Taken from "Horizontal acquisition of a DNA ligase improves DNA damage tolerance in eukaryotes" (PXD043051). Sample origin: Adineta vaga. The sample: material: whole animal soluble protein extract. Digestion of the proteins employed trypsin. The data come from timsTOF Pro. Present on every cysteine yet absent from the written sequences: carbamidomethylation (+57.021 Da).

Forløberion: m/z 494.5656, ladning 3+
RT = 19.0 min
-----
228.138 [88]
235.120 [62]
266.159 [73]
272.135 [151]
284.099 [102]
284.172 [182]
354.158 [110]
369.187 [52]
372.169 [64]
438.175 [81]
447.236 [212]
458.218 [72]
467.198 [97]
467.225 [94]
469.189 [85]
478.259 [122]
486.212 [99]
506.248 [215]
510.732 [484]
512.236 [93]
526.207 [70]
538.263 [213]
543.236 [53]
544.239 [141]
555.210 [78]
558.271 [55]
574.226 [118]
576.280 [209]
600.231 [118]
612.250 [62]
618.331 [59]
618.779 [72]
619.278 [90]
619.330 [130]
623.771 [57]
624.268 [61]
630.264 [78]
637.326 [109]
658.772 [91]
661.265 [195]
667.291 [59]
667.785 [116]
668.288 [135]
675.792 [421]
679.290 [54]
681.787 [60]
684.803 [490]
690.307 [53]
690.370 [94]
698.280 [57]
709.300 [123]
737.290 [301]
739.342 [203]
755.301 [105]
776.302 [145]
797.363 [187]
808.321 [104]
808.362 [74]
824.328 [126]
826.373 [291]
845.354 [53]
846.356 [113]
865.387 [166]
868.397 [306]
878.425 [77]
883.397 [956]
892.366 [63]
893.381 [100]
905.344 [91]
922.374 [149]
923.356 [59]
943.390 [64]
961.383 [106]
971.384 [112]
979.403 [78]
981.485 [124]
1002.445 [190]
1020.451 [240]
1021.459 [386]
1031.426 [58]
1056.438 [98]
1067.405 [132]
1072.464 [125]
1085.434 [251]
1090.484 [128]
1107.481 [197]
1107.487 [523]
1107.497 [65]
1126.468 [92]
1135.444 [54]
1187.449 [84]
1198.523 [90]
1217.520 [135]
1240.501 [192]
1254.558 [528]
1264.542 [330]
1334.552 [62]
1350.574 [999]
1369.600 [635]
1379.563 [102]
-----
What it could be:
- LNFSHGSYEYHK [0.99]
Elemental formula: C68H92N18O20; Error: +1.0 ppm; Intensity explained: 37%; Bonds covered: 11 of 11; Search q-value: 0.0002; Neutral mass: 1480.675 Da; Residues the ladder does not order: none
What each peak is: 883.40 y7; 1254.56 y10; 1107.49 y9; 684.80 y11^2+; 510.73 y8^2+; 675.79 y11-H2O^2+; 826.37 y6; 1020.45 y8; 447.24 y3; 576.28 y4; 739.34 y5; 1002.45 y8-H2O; 284.17 y2; 865.39 y7-H2O; 668.29 b11^2+; 354.16 internal FSH-H2O; 486.21 internal NFSH; 619.28 y10-H2O^2+ isotope; 1198.52 b10; 228.14 b2; 808.36 y6-H2O; 618.78 y10-H2O^2+; 372.17 internal FSH; 558.27 y4-H2O